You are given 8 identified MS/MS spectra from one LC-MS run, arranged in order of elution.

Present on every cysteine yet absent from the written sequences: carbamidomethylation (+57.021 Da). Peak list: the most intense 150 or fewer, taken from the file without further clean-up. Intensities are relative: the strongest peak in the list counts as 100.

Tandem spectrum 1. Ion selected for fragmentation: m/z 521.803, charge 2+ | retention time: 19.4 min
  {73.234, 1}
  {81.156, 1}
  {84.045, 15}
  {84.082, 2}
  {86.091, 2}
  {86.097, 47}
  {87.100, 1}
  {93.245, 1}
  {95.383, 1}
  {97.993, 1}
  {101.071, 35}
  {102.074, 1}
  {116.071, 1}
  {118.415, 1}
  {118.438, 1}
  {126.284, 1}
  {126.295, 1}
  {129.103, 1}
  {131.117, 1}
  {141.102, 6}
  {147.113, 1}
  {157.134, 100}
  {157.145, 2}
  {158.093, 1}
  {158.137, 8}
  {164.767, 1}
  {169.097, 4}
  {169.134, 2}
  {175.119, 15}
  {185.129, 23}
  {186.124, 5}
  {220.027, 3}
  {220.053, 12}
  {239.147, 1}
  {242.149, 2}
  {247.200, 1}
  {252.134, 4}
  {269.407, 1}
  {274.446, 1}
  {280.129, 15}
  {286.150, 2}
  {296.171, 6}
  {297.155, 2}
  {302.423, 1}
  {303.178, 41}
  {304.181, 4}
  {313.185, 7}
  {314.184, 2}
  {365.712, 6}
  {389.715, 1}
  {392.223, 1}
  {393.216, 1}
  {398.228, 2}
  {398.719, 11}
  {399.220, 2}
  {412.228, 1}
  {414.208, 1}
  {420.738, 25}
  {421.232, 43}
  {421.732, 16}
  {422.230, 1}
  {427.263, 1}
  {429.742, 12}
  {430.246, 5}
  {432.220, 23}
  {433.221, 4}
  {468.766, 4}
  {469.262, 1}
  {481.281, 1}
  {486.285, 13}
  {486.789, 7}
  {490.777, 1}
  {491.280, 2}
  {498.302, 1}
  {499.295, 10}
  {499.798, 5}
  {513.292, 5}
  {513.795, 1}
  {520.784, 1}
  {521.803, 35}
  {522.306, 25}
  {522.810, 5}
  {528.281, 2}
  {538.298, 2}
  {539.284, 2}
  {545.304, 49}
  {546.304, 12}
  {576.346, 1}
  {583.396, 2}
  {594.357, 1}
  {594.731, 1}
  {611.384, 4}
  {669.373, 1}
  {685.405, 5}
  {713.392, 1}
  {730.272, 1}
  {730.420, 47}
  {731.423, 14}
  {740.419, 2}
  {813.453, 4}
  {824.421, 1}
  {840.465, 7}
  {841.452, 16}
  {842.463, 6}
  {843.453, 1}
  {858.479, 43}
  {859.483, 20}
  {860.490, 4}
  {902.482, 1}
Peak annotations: 175.119 y1, 303.178 y2, 432.220 y3, 545.304 y4, 286.150 b2, 498.302 b4, 611.384 b5, 740.419 b6, 158.093 y1-NH3, 414.208 y3-H2O, 528.281 y4-NH3, 481.281 b4-NH3, 594.357 b5-NH3, 583.396 a5, 513.292 precursor-NH3++, 521.803 precursor++, 84.045 immonium E-H2O, 86.097 immonium L/I, 101.071 immonium Q, 87.100 immonium L/I M+1, 102.074 immonium Q M+1, 304.181 y2 M+1, 433.221 y3 M+1, 513.795 precursor-NH3++ M+1, 522.306 precursor++ M+1, 522.810 precursor++ M+2, 546.304 y4 M+1
Possible identities:
* RELVLEQR | 95%
Matched intensity: 37%
Bonds covered: 5 of 7
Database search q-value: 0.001
Order not fixed by the main ion series: R1-E2, L3-V4

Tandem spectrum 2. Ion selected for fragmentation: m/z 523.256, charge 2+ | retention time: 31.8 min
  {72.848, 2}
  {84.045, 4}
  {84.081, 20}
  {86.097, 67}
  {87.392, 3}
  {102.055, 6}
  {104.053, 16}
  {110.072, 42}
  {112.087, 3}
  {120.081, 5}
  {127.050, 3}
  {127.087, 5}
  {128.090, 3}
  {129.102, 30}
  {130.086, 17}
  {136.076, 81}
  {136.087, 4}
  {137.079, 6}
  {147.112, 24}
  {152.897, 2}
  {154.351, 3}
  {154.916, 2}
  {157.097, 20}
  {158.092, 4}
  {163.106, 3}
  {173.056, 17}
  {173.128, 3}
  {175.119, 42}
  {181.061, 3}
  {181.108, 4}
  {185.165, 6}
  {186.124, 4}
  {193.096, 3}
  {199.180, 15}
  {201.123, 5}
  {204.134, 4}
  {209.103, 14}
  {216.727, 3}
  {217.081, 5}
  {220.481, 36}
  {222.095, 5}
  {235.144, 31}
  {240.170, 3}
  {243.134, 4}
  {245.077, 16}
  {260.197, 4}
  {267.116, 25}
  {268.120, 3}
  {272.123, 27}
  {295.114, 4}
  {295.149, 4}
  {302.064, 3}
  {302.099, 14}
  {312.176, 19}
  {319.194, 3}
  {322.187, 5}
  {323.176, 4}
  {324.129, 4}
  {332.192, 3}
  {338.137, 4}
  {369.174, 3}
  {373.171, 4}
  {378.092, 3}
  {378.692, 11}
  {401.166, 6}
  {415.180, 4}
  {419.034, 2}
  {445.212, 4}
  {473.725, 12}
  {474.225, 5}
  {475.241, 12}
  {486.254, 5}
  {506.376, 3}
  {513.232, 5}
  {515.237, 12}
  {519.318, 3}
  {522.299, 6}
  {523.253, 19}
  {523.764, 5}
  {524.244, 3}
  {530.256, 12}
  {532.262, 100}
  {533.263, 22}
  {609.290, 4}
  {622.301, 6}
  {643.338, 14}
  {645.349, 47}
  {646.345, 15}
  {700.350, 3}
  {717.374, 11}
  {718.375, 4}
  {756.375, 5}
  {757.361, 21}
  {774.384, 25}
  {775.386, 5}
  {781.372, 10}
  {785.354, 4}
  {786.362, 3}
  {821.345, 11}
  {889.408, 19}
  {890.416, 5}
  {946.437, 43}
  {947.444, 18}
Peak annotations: 175.119 y1, 312.176 y2, 475.241 y3, 532.262 y4, 645.349 y5, 323.176 y5++, 774.384 y6, 889.408 y7, 445.212 y7++, 946.437 y8, 473.725 y8++, 157.097 b2, 272.123 b3, 401.166 b4, 158.092 y1-NH3, 295.149 y2-NH3, 515.237 y4-NH3, 756.375 y6-H2O, 757.361 y6-NH3, 378.692 y6-H2O++, 129.102 a2, 373.171 a4, 523.253 precursor++, 173.056 int GD, 217.081 int DE-CO, 243.134 int EL, 245.077 int DE, 302.099 int GDE, 415.180 int GDEL, 84.045 immonium E-H2O, 86.097 immonium L/I, 102.055 immonium E, 110.072 immonium H, 112.087 immonium R-NH3, 136.076 immonium Y, 137.079 immonium Y M+1, 474.225 y8++ M+1, 533.263 y4 M+1, 775.386 y6 M+1, 890.416 y7 M+1, 947.444 y8 M+1
Possible identities:
* VGDELGYHR | 99%
Matched intensity: 65%
Bonds covered: 8 of 8
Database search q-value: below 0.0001
Order not fixed by the main ion series: none

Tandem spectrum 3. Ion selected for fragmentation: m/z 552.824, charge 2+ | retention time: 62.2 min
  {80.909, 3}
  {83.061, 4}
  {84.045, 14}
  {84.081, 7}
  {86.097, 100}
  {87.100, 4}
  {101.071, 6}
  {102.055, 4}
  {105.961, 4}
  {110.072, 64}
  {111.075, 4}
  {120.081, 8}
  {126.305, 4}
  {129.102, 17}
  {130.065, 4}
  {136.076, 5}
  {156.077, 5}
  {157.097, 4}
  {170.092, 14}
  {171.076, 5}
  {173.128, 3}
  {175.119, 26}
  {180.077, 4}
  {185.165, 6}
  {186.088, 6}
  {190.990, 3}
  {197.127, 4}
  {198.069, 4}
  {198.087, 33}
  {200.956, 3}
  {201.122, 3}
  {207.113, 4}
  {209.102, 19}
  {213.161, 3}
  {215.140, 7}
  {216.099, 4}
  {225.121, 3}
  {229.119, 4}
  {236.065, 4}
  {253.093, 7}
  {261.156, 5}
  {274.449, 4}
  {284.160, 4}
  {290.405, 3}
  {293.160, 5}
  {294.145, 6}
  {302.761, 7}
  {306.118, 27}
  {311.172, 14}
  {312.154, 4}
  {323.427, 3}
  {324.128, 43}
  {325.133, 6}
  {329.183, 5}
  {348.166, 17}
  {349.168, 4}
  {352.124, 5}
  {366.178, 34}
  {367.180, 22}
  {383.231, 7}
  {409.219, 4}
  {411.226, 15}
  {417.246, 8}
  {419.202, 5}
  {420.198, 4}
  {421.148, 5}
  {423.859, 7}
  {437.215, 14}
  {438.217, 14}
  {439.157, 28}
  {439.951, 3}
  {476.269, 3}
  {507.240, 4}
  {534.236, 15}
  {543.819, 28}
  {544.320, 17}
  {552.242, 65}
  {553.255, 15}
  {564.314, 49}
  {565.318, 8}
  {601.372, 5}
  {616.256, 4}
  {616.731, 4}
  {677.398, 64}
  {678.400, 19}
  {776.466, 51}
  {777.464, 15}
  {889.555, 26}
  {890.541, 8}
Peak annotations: 175.119 y1, 417.246 y3, 564.314 y4, 677.398 y5, 776.466 y6, 889.555 y7, 216.099 b2, 329.183 b3, 198.087 b2-H2O, 311.172 b3-H2O, 312.154 b3-NH3, 411.226 b4-NH3, 101.071 a1, 543.819 precursor-H2O++, 173.128 int SI-CO, 185.165 int IV-CO, 201.122 int SI, 213.161 int IV, 84.045 immonium E-H2O, 86.097 immonium L/I, 102.055 immonium E, 120.081 immonium F, 87.100 immonium L/I M+1, 544.320 precursor-H2O++ M+1, 565.318 y4 M+1, 678.400 y5 M+1, 777.464 y6 M+1
Possible identities:
* QSIVLFLER | 99%
Matched intensity: 46%
Bonds covered: 6 of 8
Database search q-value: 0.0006
Order not fixed by the main ion series: Q1-S2, L7-E8

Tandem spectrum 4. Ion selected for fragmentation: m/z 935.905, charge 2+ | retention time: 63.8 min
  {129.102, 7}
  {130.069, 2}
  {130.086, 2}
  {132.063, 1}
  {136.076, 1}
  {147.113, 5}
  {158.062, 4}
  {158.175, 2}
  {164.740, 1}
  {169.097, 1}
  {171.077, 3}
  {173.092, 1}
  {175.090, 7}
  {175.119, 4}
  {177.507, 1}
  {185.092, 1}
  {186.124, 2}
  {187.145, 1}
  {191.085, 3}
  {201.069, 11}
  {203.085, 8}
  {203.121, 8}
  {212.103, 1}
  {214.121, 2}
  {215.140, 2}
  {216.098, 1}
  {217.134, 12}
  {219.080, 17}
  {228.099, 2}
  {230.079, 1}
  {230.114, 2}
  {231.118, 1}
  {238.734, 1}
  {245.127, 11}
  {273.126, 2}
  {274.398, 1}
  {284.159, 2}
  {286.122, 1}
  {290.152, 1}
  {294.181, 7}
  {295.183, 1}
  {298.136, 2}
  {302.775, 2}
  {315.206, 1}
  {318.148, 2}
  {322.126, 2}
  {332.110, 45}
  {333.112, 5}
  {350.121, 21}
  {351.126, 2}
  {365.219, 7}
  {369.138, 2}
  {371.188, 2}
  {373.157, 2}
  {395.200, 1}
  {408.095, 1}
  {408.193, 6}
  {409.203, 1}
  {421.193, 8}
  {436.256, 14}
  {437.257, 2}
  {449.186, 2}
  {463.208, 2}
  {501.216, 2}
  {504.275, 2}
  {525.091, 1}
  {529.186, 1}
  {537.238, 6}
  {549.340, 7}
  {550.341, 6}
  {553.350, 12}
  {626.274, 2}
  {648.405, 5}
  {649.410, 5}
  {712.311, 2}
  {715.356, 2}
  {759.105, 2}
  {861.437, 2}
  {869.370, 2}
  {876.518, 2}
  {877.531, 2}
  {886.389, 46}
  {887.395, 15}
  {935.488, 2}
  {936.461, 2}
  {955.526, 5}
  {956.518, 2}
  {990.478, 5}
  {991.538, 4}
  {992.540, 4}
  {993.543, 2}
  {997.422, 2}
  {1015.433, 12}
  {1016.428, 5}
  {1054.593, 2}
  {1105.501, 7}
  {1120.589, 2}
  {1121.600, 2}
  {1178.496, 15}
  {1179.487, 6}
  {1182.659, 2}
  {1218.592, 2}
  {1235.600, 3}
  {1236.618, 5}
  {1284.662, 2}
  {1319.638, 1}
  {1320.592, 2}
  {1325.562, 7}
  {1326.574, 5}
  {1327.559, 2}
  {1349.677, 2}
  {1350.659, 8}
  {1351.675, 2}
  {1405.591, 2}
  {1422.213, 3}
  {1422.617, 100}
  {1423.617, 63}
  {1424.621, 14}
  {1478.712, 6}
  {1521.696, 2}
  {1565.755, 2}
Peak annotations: 175.119 y1, 463.208 y3, 626.274 y4, 886.389 y6, 1015.433 y7, 1178.496 y8, 1325.562 y9, 1422.617 y10, 1521.696 y11, 219.080 b2, 350.121 b3, 449.186 b4, 869.370 y6-NH3, 997.422 y7-H2O, 1405.591 y10-NH3, 201.069 b2-H2O, 332.110 b3-H2O, 191.085 a2, 322.126 a3, 421.193 a4, 203.121 int MV-CO, 217.134 int PF-CO, 231.118 int MV, 245.127 int PF, 318.148 int SMV, 408.193 int PFY, 537.238 int PFYE, 136.076 immonium Y, 333.112 b3-H2O M+1, 351.126 b3 M+1, 887.395 y6 M+1, 1016.428 y7 M+1, 1326.574 y9 M+1, 1423.617 y10 M+1, 1424.621 y10 M+2
Possible identities:
* MSMVPFYEPYYCQR | 99%
Matched intensity: 65%
Bonds covered: 10 of 13
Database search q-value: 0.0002
Order not fixed by the main ion series: M1-S2, P9-Y10, C12-Q13
Likely interfering peptide: MATSGANDEDEVVIAAFK, 2+, precursor 934.44. Ions: 147.113 y1, 203.085 b2, 294.181 y2, 365.219 y3, 436.256 y4, 549.340 y5, 648.405 y6, 876.518 y8, 1120.589 y10

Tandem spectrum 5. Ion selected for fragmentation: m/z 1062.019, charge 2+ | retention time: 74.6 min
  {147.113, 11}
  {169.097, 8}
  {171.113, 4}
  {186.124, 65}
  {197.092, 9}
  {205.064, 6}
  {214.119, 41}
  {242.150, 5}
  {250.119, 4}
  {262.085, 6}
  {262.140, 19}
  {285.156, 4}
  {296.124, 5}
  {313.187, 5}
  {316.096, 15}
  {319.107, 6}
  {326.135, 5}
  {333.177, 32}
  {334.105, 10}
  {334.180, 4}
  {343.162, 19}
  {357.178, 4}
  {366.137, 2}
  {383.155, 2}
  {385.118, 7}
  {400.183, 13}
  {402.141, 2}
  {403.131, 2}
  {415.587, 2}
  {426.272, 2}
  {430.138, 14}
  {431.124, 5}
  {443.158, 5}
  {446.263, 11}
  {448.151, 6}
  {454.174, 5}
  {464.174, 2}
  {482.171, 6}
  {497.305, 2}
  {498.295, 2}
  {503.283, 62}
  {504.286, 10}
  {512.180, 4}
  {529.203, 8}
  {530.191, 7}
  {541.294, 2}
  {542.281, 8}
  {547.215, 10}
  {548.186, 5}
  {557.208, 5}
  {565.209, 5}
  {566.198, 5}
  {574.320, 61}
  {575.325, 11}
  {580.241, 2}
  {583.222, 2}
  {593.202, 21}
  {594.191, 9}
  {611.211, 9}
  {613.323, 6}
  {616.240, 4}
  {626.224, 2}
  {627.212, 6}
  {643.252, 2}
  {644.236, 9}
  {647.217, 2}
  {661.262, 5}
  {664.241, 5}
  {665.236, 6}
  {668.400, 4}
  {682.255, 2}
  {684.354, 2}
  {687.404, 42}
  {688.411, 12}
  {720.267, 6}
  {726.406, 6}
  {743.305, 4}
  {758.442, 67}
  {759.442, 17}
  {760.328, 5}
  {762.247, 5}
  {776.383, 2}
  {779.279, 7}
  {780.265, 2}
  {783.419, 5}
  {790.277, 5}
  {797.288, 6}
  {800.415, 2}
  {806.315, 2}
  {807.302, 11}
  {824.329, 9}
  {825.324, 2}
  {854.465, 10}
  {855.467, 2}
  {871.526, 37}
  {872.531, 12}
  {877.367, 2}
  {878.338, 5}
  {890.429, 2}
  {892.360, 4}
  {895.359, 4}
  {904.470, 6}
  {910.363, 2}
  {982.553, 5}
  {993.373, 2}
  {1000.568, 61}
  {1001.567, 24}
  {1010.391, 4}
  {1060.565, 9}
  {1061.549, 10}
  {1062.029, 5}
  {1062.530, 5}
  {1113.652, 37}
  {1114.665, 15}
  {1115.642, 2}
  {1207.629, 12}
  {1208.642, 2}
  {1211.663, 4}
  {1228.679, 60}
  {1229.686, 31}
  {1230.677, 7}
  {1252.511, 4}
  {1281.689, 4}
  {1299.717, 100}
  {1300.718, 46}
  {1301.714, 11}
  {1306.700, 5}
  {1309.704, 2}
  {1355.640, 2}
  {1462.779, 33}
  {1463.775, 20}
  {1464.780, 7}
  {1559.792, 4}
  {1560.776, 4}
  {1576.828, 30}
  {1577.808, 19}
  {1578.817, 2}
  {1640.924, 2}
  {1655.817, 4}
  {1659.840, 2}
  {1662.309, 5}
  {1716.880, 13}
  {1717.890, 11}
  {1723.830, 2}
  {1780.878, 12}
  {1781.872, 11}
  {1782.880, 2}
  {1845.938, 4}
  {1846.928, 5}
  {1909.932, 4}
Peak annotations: 147.113 y1, 262.140 y2, 333.177 y3, 446.263 y4, 503.283 y5, 574.320 y6, 687.404 y7, 758.442 y8, 871.526 y9, 1000.568 y10, 1113.652 y11, 1228.679 y12, 1299.717 y13, 1462.779 y14, 1576.828 y15, 1780.878 y17, 1909.932 y18, 214.119 b2, 343.162 b3, 400.183 b4, 547.215 b5, 661.262 b6, 824.329 b7, 895.359 b8, 1010.391 b9, 1252.511 b11, 982.553 y10-H2O, 1211.663 y12-NH3, 1559.792 y15-NH3, 1716.880 y17-CH4SO, 197.092 b2-NH3, 326.135 b3-NH3, 383.155 b4-NH3, 529.203 b5-H2O, 530.191 b5-NH3, 643.252 b6-H2O, 644.236 b6-NH3, 760.328 b7-CH4SO, 806.315 b7-H2O, 807.302 b7-NH3, 878.338 b8-NH3, 186.124 a2, 171.113 int GL, 205.064 int GM[Oxidation], 242.150 int LAG, 262.085 int M[Oxidation]N, 313.187 int ALAG, 316.096 int EGM[Oxidation]-H2O, 319.107 int GM[Oxidation]N, 334.105 int EGM[Oxidation], 357.178 int GLAD, 448.151 int EGM[Oxidation]N, 464.174 int NYAD, 482.171 int GM[Oxidation]NY, 334.180 y3 M+1, 504.286 y5 M+1, 575.325 y6 M+1, 688.411 y7 M+1, 759.442 y8 M+1, 872.531 y9 M+1, 1001.567 y10 M+1, 1114.665 y11 M+1, 1229.686 y12 M+1, 1300.718 y13 M+1, 1301.714 y13 M+2, 1463.775 y14 M+1, 1464.780 y14 M+2, 1717.890 y17-CH4SO M+1, 1781.872 y17 M+1, 1782.880 y17 M+2
Possible identities:
* NVEGM[Oxidation]NYADIEIALAGLADK | 99%
Matched intensity: 76%
Bonds covered: 18 of 19
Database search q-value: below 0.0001
Order not fixed by the main ion series: N1-V2

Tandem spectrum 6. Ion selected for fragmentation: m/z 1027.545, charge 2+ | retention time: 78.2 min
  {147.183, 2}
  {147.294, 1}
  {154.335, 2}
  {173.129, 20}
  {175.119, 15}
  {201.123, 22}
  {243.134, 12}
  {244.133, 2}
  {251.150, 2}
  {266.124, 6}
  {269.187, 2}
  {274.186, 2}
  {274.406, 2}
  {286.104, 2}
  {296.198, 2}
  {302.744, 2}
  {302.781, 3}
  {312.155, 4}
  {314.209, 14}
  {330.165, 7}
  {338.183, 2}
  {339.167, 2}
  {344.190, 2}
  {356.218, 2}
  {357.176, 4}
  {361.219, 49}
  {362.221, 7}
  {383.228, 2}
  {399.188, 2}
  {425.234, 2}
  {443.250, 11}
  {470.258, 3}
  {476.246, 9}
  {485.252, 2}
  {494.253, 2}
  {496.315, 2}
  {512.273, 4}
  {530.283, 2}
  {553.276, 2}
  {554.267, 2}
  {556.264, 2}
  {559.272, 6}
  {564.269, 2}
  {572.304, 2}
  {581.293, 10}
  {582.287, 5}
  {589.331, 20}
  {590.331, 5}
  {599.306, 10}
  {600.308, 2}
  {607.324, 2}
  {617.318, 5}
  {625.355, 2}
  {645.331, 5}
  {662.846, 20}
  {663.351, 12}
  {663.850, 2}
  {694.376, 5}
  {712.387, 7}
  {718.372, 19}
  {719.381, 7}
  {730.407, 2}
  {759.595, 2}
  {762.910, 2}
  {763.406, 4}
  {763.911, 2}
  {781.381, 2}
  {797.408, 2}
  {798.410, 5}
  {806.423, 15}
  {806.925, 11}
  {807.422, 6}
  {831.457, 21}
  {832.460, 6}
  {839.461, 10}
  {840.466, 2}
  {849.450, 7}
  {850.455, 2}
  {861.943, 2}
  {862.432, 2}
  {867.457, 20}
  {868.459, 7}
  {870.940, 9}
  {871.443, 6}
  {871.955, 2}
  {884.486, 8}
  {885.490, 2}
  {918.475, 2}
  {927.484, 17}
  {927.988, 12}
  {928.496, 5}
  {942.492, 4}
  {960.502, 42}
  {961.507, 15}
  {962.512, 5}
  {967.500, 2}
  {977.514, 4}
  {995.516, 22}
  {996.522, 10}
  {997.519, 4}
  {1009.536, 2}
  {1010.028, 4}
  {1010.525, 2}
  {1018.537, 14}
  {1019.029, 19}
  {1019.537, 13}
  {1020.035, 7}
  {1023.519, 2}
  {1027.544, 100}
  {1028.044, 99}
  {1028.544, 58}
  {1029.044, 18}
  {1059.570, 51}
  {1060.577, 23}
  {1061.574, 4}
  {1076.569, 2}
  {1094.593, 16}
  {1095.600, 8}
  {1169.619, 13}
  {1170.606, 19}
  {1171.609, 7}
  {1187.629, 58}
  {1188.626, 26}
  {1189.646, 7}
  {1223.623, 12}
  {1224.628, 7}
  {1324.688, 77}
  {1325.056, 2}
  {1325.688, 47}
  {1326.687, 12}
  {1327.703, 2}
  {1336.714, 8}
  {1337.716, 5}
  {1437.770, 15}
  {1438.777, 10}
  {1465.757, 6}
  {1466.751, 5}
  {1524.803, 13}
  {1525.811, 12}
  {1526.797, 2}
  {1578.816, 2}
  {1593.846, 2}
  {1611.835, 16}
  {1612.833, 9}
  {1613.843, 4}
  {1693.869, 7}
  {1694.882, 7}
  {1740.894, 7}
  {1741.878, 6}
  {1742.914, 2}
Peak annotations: 175.119 y1, 274.186 y2, 361.219 y3, 476.246 y4, 589.331 y5, 718.372 y6, 831.457 y7, 960.502 y8, 1059.570 y9, 1187.629 y10, 1324.688 y11, 662.846 y11++, 1437.770 y12, 1524.803 y13, 762.910 y13++, 1611.835 y14, 806.423 y14++, 870.940 y15++, 927.484 y16++, 201.123 b2, 314.209 b3, 443.250 b4, 530.283 b5, 617.318 b6, 867.457 b8, 995.516 b9, 1094.593 b10, 1223.623 b11, 1336.714 b12, 1465.757 b13, 1693.869 b15, 344.190 y3-NH3, 572.304 y5-NH3, 942.492 y8-H2O, 1169.619 y10-H2O, 1170.606 y10-NH3, 797.408 y14-H2O++, 861.943 y15-H2O++, 862.432 y15-NH3++, 918.475 y16-H2O++, 296.198 b3-H2O, 512.273 b5-H2O, 599.306 b6-H2O, 712.387 b7-H2O, 849.450 b8-H2O, 977.514 b9-H2O, 1076.569 b10-H2O, 173.129 a2, 839.461 a8, 1018.537 precursor-H2O++, 1027.544 precursor++, 243.134 int LE, 251.150 int LH, 266.124 int HQ, 312.155 int LES-H2O, 330.165 int LES, 338.183 int SLH, 339.167 int QVE-H2O, 356.218 int LLE, 357.176 int QVE, 470.258 int QVEI, 362.221 y3 M+1, 590.331 y5 M+1, 600.308 b6-H2O M+1, 663.351 y11++ M+1, 663.850 y11++ M+2, 719.381 y6 M+1, 763.406 y13++ M+1, 763.911 y13++ M+2, 806.925 y14++ M+1, 807.422 y14++ M+2, 832.460 y7 M+1, 840.466 a8 M+1, 850.455 b8-H2O M+1, 868.459 b8 M+1, 871.443 y15++ M+1, 927.988 y16++ M+1, 928.496 y16++ M+2, 961.507 y8 M+1, 962.512 y8 M+2, 996.522 b9 M+1, 997.519 b9 M+2, 1028.044 precursor++ M+1, 1028.544 precursor++ M+2, 1029.044 precursor++ M+3, 1060.577 y9 M+1, 1061.574 y9 M+2, 1095.600 b10 M+1, 1171.609 y10-NH3 M+1, 1188.626 y10 M+1, 1224.628 b11 M+1, 1325.688 y11 M+1, 1326.687 y11 M+2, 1337.716 b12 M+1, 1438.777 y12 M+1, 1466.751 b13 M+1, 1525.811 y13 M+1, 1612.833 y14 M+1, 1613.843 y14 M+2, 1694.882 b15 M+1
Possible identities:
* SLLESSLHQVEIELDSVR | 99%
Matched intensity: 89%
Bonds covered: 16 of 17
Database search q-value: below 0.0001
Order not fixed by the main ion series: S1-L2

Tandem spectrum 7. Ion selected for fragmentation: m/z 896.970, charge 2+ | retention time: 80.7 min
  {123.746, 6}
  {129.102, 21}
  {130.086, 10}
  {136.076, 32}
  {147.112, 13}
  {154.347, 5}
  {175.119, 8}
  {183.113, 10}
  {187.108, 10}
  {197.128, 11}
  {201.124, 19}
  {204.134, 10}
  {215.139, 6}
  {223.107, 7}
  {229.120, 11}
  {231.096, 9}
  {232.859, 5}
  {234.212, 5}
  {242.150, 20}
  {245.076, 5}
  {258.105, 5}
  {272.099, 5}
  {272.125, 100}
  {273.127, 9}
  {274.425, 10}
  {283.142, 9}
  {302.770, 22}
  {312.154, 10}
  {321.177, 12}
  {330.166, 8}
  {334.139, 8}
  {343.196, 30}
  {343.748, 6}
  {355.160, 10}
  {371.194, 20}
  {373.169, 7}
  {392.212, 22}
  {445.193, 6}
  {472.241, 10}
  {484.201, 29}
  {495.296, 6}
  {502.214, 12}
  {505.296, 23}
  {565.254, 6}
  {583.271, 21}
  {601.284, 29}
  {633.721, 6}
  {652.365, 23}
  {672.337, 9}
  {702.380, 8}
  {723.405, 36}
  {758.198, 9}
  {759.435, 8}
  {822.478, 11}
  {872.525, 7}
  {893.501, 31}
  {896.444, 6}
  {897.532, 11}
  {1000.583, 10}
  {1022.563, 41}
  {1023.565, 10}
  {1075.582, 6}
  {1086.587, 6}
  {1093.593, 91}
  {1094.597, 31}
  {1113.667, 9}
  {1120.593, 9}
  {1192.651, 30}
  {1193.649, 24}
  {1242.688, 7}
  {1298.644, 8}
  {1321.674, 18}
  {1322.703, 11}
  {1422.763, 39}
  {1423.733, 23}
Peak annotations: 147.112 y1, 321.177 y3, 392.212 y4, 505.296 y5, 652.365 y6, 723.405 y7, 822.478 y8, 893.501 y9, 1022.563 y10, 1093.593 y11, 1192.651 y12, 1321.674 y13, 1422.763 y14, 272.125 b3, 371.194 b4, 472.241 b5, 601.284 b6, 130.086 y1-NH3, 1075.582 y11-H2O, 583.271 b6-H2O, 129.102 a2, 343.196 a4, 183.113 int VT-H2O, 201.124 int VT, 229.120 int EV, 231.096 int TE, 242.150 int AVA, 312.154 int VTE-H2O, 330.166 int VTE, 373.169 int GDVT, 445.193 int DVTE, 273.127 b3 M+1, 1023.565 y10 M+1, 1094.597 y11 M+1, 1193.649 y12 M+1
Possible identities:
* VGDVTEVAEAVAFLASSK | 99%
Matched intensity: 68%
Bonds covered: 14 of 17
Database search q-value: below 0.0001
Order not fixed by the main ion series: V1-D3

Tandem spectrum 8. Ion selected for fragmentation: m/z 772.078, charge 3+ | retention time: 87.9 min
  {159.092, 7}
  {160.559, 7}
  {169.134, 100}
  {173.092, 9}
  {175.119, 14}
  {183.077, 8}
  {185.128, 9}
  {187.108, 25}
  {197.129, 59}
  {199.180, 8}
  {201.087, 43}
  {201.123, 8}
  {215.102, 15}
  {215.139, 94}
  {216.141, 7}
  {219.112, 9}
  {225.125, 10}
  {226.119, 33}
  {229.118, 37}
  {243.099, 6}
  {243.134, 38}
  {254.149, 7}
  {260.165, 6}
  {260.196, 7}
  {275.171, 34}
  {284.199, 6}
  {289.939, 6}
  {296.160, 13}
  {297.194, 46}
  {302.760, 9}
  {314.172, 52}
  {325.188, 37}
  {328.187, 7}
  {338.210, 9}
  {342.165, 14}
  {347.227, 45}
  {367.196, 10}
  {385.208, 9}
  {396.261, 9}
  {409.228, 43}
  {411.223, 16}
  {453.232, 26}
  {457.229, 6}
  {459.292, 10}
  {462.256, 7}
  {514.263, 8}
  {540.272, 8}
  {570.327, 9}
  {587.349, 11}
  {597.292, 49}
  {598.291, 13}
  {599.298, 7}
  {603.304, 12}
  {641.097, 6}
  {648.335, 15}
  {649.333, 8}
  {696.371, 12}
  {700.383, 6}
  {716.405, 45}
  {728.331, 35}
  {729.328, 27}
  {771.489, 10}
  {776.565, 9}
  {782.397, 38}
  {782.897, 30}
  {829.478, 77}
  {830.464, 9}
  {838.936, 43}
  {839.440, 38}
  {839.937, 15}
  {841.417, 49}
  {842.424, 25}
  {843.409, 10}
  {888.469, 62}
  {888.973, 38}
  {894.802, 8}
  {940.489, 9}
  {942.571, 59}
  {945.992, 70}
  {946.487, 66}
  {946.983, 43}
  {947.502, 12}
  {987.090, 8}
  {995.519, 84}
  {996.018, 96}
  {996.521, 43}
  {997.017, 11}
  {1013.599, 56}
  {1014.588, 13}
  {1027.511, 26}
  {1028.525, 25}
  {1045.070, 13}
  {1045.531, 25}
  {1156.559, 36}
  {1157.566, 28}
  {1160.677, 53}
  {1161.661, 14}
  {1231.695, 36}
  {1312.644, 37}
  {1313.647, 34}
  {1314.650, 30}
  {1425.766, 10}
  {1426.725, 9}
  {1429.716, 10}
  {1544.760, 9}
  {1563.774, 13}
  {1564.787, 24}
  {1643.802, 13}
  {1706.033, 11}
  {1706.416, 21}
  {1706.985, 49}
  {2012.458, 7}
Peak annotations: 260.196 y2, 347.227 y3, 462.256 y4, 648.335 y5, 696.371 y11++, 1563.774 y13, 782.397 y13++, 838.936 y14++, 888.469 y15++, 945.992 y16++, 995.519 y17++, 226.119 b3, 325.188 b4, 297.194 a4, 254.149 int GPV, 328.187 int DVL, 411.223 int PVVD, 159.092 immonium W, 649.333 y5 M+1, 782.897 y13++ M+1, 839.440 y14++ M+1, 839.937 y14++ M+2, 888.973 y15++ M+1, 946.487 y16++ M+1, 946.983 y16++ M+2, 996.018 y17++ M+1, 996.521 y17++ M+2, 997.017 y17++ M+3, 1564.787 y13 M+1
Possible identities:
* AGPVVDVLGDEMTRIIWDSIK | 99%
Matched intensity: 34%
Bonds covered: 11 of 20
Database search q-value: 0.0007
Order not fixed by the main ion series: A1-P3, G9-D10, E11-I16, I20-K21
Likely interfering peptide: EALAFAILEQALGAK, 2+, precursor 772.94. Ions: 201.087 b2, 275.171 y3, 314.172 b3, 385.208 b4, 459.292 y5, 587.349 y6, 829.478 b8, 1013.599 y10

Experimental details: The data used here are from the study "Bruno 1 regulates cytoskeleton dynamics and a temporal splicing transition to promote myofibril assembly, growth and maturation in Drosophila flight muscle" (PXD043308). Sampled organism(s): Drosophila melanogaster. Conditions of this sample: material: flight muscle. enzyme=trypsin. Acquisition: HCD on Q Exactive HF.